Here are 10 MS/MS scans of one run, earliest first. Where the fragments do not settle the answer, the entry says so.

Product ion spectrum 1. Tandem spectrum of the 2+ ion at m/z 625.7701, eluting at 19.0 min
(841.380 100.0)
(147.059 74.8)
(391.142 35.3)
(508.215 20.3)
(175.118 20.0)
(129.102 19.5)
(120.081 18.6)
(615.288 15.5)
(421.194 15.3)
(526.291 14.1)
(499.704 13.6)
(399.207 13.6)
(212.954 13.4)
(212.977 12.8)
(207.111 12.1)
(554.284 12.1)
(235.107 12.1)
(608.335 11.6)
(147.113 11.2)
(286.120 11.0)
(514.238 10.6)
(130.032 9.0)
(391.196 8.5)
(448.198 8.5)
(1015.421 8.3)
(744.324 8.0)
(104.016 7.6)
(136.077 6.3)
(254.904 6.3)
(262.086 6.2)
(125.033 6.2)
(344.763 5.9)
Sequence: FSC[+71.0371]PETDSHR as its M+1 isotope (almost certain)
Modified residues: propionamide on C3; Formula: C51H76N16O19S; Backbone bonds with an ion: 7 of 9; From protein: Carnitine O-palmitoyltransferase 1, muscle isoform (CPT1A, A0A3Q1M507); Residues whose order the peaks leave open: F1-S2, S8-H9
Labelled peaks:
- Imm-F, 120.081
- y1, 175.118
- a2, 207.111
- b2, 235.107
- internal SC[+71.0371], 262.086
- b3-H2O, 391.142
- y3, 399.207
- y7++, 421.194
- y8-NH3++, 499.704
- y8++, 508.215
- y4, 514.238
- y5, 615.288
- y6, 744.324
- y7, 841.380
- y8, 1015.421

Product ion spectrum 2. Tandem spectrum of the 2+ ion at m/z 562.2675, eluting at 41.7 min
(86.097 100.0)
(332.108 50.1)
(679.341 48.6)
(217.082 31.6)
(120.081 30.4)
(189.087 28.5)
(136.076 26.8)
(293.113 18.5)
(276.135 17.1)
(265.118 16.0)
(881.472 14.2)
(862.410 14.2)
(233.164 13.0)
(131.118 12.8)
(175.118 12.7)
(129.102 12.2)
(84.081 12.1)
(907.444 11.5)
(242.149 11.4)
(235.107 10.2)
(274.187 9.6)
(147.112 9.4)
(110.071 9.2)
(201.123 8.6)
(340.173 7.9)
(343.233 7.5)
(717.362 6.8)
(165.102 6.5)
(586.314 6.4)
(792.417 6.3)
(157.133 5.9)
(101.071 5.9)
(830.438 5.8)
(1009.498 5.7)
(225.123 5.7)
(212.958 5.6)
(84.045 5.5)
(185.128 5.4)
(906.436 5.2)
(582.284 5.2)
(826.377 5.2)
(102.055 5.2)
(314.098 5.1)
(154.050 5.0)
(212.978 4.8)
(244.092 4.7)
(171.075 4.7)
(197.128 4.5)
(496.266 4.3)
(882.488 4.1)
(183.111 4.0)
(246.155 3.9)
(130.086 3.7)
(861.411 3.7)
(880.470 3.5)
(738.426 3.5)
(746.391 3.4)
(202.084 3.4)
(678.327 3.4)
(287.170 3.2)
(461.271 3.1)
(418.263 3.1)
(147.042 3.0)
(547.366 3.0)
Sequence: SEDLP[+15.9949]YEVR (less likely)
Labelled peaks:
- Imm-E-H2O, 84.045
- Imm-L/I, 86.097
- Imm-E, 102.055
- Imm-Y, 136.076
- y1, 175.118
- a2, 189.087
- b2, 217.082
- internal YE-CO, 265.118
- y2, 274.187
- internal YE, 293.113
- b3-H2O, 314.098
- b3, 332.108
- y5++, 340.173
- y5, 679.341
- y6, 792.417
- y7, 907.444

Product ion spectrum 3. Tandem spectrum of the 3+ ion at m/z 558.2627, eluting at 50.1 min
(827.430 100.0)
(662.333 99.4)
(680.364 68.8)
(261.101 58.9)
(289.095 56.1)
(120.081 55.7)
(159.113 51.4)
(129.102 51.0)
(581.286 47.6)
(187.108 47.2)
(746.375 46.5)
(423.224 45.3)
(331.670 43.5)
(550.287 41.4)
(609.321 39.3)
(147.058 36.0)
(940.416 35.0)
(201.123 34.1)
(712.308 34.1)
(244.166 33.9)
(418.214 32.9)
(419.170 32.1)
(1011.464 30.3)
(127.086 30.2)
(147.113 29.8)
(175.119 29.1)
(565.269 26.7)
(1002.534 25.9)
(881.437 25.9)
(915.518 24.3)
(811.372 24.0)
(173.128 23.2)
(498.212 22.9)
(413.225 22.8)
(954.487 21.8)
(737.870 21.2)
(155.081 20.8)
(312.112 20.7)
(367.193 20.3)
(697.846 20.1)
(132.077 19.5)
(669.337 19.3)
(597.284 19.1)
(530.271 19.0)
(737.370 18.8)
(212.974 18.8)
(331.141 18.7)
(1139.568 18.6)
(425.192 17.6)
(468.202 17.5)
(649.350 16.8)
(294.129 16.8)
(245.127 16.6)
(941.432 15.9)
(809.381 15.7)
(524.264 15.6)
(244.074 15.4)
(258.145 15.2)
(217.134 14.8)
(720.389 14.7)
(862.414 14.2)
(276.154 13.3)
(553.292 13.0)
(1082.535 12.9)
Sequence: GVC[+71.0371]HIPM[+15.9949]ADPFC[+71.0371]PK (about even); GVC[+71.0371]HIPMAEPFC[+71.0371]PK as its M+2 isotope (less likely)
The evidence is split between these peptides.
Labelled peaks under the best match:
- Imm-F, 120.081
- a2, 129.102
- y1, 147.113
- y2, 244.166
- b3, 331.141
- y5++, 331.670
- y3, 418.214
- b4, 468.202
- internal VC[+71.0371]HI, 524.264
- a5, 553.292
- b5, 581.286
- y5, 662.333

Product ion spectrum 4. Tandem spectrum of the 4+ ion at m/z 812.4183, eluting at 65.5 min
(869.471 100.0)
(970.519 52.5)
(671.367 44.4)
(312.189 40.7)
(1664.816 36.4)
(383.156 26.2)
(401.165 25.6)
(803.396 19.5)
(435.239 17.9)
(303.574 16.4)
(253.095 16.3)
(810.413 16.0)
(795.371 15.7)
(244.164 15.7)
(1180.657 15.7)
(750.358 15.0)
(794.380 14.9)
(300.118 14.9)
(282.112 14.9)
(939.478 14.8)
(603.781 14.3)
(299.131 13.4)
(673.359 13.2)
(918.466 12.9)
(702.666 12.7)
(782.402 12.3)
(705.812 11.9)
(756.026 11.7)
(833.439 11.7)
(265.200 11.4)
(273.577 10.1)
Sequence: GDSNQQTTPLHTSALLPSDTPITPTPEQIGK as its M+2 isotope (about even)
Labelled peaks:
- internal PSD, 300.118
- internal TPL, 312.189
- internal PSDT, 401.165
- y8++, 435.239
- y6, 671.367
- y15-NH3++, 782.402
- y8, 869.471
- y9, 970.519
- y11, 1180.657
- b16, 1664.816

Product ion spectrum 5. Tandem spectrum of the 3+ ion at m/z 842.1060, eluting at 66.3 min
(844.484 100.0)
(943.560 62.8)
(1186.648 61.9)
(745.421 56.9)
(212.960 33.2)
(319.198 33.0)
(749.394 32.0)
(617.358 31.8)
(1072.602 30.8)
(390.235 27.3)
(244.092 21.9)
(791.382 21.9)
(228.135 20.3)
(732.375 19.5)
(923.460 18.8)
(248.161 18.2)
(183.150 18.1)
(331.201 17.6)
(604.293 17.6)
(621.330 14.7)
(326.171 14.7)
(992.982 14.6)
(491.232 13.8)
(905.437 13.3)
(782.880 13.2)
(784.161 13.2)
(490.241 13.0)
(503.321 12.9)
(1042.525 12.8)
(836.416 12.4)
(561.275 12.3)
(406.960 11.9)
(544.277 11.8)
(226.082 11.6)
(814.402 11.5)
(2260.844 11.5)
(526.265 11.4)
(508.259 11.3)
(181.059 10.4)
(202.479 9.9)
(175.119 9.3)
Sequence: Q[+0.9840]HLQIQSSQSSLNEVVQNLAATK (about even); QHLQ[+0.9840]IQSSQSSLNEVVQNLAATK (about even)
The fragments leave the site open.
Labelled peaks under the best match:
- internal NE-H2O, 226.082
- internal LN, 228.135
- internal NE, 244.092
- y2, 248.161
- y3, 319.198
- y4, 390.235
- b4-H2O, 490.241
- b4-NH3, 491.232
- y5, 503.321
- b4, 508.259
- b9++, 526.265
- b11-H2O++, 604.293
- y6, 617.358
- b5, 621.330
- b6-NH3, 732.375
- y7, 745.421
- b6, 749.394
- b14++, 791.382
- y8, 844.484
- b8, 923.460
- y9, 943.560
- y10, 1072.602
- y11, 1186.648

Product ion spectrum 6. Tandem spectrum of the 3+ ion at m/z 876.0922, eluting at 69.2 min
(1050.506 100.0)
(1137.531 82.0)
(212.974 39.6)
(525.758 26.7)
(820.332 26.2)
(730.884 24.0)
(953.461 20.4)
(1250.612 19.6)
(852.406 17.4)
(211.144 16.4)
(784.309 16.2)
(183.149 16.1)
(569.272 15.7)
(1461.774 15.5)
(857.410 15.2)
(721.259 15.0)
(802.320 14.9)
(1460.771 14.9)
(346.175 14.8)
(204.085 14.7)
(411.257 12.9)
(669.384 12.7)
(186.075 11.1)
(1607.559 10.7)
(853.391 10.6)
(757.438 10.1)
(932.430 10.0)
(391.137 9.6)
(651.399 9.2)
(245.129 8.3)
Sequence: TSDSSQDVPFTPLLSPTSSTSGSGAAK as its M+1 isotope (highly likely)
Modified residues: none; Formula: C110H177N29O45; Backbone bonds with an ion: 8 of 26; From protein: Tetratricopeptide repeat, ankyrin repeat and coiled-coil containing 1 (TANC1, G3X6E6); Residues whose order the peaks leave open: T1-D7, P9-T11, P12-L13, S18-K27
Labelled peaks:
- internal PL-CO, 183.149
- internal PL, 211.144
- internal PF, 245.129
- internal PFT, 346.175
- internal PLLS, 411.257
- y12++, 525.758
- y13++, 569.272
- b7, 721.259
- y16++, 730.884
- b8-H2O, 802.320
- b8, 820.332
- y10, 852.406
- y11, 953.461
- y12, 1050.506
- y13, 1137.531
- y14, 1250.612
- y16, 1460.771
- y16 isotope, 1461.774

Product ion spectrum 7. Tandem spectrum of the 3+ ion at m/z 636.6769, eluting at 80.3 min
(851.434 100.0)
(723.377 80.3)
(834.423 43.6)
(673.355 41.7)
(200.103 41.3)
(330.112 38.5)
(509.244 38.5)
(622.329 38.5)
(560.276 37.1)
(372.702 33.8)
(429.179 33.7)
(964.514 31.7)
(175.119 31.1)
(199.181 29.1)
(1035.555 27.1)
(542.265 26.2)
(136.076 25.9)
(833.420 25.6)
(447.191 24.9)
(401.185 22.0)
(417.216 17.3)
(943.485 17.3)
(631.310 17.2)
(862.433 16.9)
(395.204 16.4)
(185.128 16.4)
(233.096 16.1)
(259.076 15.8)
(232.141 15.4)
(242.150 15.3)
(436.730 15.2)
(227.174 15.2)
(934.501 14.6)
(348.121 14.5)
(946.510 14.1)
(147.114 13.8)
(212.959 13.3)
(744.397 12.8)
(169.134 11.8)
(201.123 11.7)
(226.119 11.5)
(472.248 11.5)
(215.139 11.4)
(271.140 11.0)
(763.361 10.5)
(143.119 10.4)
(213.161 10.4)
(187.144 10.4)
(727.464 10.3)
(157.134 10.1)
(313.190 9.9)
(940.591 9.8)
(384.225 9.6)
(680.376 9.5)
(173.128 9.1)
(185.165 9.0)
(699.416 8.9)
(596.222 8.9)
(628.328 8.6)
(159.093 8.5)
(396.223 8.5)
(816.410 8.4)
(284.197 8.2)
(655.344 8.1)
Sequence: EM[+15.9949]AVLIAQALQTINYGR as its M+1 isotope (almost certain)
Modified residues: oxidation on M2; Formula: C83H139N23O26S; Backbone bonds with an ion: 14 of 16; From protein: Inositol-1-monophosphatase (IMPA2, E1BPR2); Residues whose order the peaks leave open: E1-A3
Labelled peaks:
- Imm-Y, 136.076
- internal IA-CO, 157.134
- y1, 175.119
- internal IA, 185.128
- internal VL-CO, 185.165
- internal TI-CO, 187.144
- internal LI-CO, 199.181
- internal AQ, 200.103
- internal VL, 213.161
- internal TI, 215.139
- internal LI, 227.174
- y2, 232.141
- internal LQ, 242.150
- b2-H2O, 259.076
- internal AQA, 271.140
- internal AVL, 284.197
- b3-H2O, 330.112
- b3, 348.121
- internal IAQA, 384.225
- y3, 395.204
- y7-H2O++, 417.216
- b4-H2O, 429.179
- b4, 447.191
- y4, 509.244
- b5-H2O, 542.265
- b5, 560.276
- y5, 622.329
- b6-H2O, 655.344
- b6, 673.355
- y6, 723.377
- b7, 744.397
- y7-H2O, 833.420
- y7-NH3, 834.423
- y7, 851.434
- b9, 943.485
- y8-H2O, 946.510
- y8, 964.514
- y9, 1035.555

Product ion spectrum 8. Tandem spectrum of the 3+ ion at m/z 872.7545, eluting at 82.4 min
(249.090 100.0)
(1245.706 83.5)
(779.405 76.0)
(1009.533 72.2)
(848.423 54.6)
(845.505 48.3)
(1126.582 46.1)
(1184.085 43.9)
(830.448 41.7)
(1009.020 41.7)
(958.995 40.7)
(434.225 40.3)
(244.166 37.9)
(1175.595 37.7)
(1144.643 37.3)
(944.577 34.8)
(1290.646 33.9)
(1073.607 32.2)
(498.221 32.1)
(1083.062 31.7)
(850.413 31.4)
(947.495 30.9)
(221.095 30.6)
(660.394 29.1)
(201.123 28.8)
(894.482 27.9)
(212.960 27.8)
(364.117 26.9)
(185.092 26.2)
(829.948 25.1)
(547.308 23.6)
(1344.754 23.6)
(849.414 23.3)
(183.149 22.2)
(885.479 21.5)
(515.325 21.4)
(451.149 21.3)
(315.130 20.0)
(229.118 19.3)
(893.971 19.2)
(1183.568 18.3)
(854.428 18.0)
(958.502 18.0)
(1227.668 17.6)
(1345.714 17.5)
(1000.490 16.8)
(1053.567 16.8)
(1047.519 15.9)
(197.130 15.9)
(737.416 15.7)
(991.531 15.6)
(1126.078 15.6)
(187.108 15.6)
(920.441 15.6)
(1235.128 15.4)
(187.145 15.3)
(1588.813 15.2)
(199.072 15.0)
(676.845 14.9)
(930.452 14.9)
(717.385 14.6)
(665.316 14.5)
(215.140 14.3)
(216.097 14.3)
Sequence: M[+15.9949]TDSFTEQADQ[+0.9840]VTAEVGKLLGTEK as its M+1 isotope (about even); M[+15.9949]TDSFTEQ[+0.9840]ADQVTAEVGKLLGTEK as its M+1 isotope (less likely); M[+15.9949]TDSFTEQADQVTAEVGKLLGTEK as its M+2 isotope (less likely)
Deamidation and a 13C precursor both add about 1 Da.
From protein: Dihydropteridine reductase (QDPR, Q3T0Z7)
Labelled peaks under the best match:
- b2-CH4SO, 185.092
- internal VT, 201.123
- a2, 221.095
- internal Q[+0.9840]V, 229.118
- b2, 249.090
- internal QAD, 315.130
- b3, 364.117
- y4, 434.225
- b4, 451.149
- y5, 547.308
- y6, 660.394
- y14++, 737.416
- y16++, 830.448
- y8, 845.505
- y17-H2O++, 885.479
- y17++, 894.482
- y9, 944.577
- y18++, 958.995
- y19++, 1009.533
- y10, 1073.607
- y20++, 1083.062
- y21++, 1126.582
- y11, 1144.643
- y22++, 1184.085
- y12, 1245.706
- y13, 1344.754
- y15, 1588.813

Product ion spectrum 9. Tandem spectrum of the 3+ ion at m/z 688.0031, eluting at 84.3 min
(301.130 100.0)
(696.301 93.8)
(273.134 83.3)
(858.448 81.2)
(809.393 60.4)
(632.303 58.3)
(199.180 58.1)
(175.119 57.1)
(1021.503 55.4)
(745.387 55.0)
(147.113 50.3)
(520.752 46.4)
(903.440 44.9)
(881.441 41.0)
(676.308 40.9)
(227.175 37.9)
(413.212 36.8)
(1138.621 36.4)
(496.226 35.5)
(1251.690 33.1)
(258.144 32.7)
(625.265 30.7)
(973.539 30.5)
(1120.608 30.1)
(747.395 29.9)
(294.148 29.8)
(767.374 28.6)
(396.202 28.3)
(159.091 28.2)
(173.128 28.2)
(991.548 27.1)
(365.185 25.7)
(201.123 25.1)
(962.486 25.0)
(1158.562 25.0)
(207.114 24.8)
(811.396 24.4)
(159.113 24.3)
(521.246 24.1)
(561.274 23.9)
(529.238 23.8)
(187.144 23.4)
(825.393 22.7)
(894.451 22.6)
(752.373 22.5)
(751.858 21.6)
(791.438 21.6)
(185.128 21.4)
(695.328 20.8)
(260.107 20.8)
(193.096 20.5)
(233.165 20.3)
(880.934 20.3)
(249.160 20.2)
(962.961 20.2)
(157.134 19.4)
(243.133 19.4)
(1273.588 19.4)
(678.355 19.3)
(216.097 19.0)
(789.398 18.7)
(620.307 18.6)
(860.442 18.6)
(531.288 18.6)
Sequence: HYLDFINHYANLFHEK as its M+1 isotope (about even); HYLDFIN[+0.9840]HYANLFHEK (less likely)
Deamidation and a 13C precursor both add about 1 Da.
From protein: Cytoplasmic dynein 1 heavy chain 1 (DYNC1H1, E1BDX8)
Labelled peaks under the best match:
- y1, 147.113
- y3++, 207.114
- y2-H2O, 258.144
- a2, 273.134
- b2, 301.130
- b3-H2O, 396.202
- y3, 413.212
- b8++, 520.752
- b4, 529.238
- b5, 676.308
- b6, 789.398
- y7, 858.448
- y14++, 880.934
- y14++ isotope, 881.441
- b7, 903.440
- y15++, 962.486
- y8, 1021.503
- y9, 1158.562

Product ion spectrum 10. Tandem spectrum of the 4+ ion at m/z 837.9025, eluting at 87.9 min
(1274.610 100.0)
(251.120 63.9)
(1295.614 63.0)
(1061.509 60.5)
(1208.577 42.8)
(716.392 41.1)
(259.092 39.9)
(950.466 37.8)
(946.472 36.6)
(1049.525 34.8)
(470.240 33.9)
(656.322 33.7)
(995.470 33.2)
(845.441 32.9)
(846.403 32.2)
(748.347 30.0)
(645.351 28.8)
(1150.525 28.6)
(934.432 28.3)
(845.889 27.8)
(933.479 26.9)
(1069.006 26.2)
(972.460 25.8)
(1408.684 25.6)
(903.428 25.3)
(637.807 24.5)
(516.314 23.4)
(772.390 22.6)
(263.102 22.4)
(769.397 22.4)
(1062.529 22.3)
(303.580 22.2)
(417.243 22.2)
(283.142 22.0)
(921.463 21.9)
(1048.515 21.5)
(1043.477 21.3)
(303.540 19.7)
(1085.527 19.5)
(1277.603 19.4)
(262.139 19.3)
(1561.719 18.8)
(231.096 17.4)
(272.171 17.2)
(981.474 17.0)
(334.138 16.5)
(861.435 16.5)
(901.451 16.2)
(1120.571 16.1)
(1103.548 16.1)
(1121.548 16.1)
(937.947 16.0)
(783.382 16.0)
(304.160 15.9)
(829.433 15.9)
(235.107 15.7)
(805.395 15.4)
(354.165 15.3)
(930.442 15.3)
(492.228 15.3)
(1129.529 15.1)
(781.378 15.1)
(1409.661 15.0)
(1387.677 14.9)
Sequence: FMPIMQWLYFDALEC[+71.0371]LPEDKEALTEDK as its M+2 isotope (almost certain)
Modified residues: propionamide on C15; Formula: C153H228N32O46S3; Backbone bonds with an ion: 15 of 26; From protein: Ubiquitin-like modifier-activating enzyme 1 (UBA1, A3KMV5); Residues whose order the peaks leave open: F1-Q6, A12-L13, P17-E18, E21-L23, T24-E25, D26-K27
Labelled peaks:
- a2, 251.120
- y2, 262.139
- internal FDA, 334.138
- internal PIMQ, 470.240
- y4, 492.228
- y11++, 637.807
- internal PIMQW, 656.322
- b6, 748.347
- y13++, 781.378
- y7, 805.395
- y14++, 845.889
- y8, 933.479
- b7, 934.432
- y16++, 937.947
- y17++, 995.470
- y9, 1048.515
- y9 isotope, 1049.525
- y18++, 1069.006
- y19++, 1150.525
- y11, 1274.610
- y12, 1387.677
- y13, 1561.719

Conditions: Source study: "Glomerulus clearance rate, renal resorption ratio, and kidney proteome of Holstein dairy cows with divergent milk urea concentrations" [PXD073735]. Organism(s): Bos taurus. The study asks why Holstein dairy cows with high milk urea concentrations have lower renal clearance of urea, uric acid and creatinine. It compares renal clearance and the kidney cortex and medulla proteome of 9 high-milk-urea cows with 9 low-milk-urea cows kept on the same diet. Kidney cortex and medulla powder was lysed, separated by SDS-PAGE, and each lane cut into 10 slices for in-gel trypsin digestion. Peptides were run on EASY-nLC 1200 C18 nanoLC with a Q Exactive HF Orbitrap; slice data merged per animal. Digestion enzyme: trypsin. The measurements were made on Q Exactive HF.